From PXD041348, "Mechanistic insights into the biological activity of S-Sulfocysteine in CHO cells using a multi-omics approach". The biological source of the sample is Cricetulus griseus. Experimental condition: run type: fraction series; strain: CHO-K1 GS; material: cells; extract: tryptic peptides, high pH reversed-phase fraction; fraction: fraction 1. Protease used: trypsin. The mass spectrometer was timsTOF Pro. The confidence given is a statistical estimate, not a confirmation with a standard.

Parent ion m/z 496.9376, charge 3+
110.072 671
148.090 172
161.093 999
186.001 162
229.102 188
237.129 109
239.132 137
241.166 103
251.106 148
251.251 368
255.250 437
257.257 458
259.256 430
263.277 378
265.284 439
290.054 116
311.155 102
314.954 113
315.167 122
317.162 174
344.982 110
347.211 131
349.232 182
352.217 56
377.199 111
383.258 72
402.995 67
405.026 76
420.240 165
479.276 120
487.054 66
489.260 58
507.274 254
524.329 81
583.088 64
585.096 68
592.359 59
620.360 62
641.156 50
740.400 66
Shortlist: {"[TMTpro]-DSIESELVHR": "99%"}
Modifications: a TMTpro tag on the N-terminus | Elemental formula: C57[13C]7H106N16[15N]2O22 | Theoretical neutral mass: 1487.7905 Da | Error: +0.3 ppm | Residues whose order the peaks leave open: S5-E6, L7-R10
Identified fragments: Imm-H 110.072, b2 507.274, b1 420.240, a2 479.276, y4 524.329, y6 740.400, b3 620.360, a3 592.359, b2-H2O 489.260